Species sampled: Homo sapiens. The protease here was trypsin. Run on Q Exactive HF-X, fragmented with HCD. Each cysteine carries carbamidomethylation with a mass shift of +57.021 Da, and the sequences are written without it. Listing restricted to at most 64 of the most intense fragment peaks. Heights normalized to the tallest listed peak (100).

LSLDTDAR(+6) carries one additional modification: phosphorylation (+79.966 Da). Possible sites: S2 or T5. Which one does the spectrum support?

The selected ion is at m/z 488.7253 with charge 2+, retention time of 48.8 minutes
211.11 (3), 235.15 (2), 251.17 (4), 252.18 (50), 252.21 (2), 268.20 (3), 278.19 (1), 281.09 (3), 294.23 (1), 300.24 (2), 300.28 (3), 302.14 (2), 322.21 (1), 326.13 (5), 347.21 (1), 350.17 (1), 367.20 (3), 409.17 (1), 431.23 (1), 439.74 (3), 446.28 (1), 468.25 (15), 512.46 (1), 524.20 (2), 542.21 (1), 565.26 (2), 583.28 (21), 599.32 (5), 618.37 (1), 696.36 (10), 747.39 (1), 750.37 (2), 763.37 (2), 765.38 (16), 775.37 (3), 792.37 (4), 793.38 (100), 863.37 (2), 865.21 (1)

Take y4 at 468.25, y5 at 583.28 and y6 at 696.36: this evidence fits S2 and not T5. Modification site S2, peptide LS(ph)LDTDAR(+6).

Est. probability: 99%
Assignments: 252.18: y2, 583.28: y5, 765.38: y7-98, 468.25: y4, 696.36: y6, 439.74: parent-98(2+), 367.20: y3, 281.09: b2, 235.15: y2-17, 565.26: y5-18, 863.37: y7, 350.17: y3-17